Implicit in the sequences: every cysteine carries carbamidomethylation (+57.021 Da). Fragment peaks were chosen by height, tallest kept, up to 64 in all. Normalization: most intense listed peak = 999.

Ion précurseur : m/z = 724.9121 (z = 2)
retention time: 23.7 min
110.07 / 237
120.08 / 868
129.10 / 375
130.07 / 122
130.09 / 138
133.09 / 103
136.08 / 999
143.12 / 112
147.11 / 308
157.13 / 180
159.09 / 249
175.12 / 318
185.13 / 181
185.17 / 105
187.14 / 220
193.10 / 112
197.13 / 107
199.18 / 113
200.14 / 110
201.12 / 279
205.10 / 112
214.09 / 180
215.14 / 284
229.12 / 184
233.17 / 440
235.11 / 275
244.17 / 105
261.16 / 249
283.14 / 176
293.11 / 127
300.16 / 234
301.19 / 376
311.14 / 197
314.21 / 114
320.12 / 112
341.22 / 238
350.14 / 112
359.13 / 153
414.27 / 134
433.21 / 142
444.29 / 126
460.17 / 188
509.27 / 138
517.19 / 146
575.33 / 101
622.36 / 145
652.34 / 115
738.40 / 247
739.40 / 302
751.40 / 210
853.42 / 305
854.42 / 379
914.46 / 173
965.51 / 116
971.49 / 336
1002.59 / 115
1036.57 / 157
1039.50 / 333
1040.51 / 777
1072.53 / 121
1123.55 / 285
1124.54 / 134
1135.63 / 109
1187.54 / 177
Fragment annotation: {"147.11": "y1 +K", "301.19": "y3 +PG", "414.27": "y4 +L", "1002.59": "y10", "575.33": "y11^2 +F", "185.13": "b2 +LA", "300.16": "b3 +D", "129.10": "y1-18", "130.09": "y1-17", "157.13": "a2", "120.08": "imm. F"}
Possible sequences:
1. LADFGAFVTILPGK - highly likely, 90%
Calculated mass: 1447.8075 Da | Matched intensity: 21% | Source protein: Polyribonucleotide nucleotidyltransferase (pnp, Q9KU76) | Organism: Vibrio cholerae | Order not fixed by the main ion series: L1-A2, G5-I10, P12-G13

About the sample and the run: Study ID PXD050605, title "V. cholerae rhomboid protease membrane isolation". Sample organism: Vibrio cholerae O1 biovar El Tor str. N16961. Conditions of this sample: strain: N16961; material: membrane fraction; fraction: gel band 10. enzyme=trypsin. The peptides were measured on Orbitrap Fusion Lumos.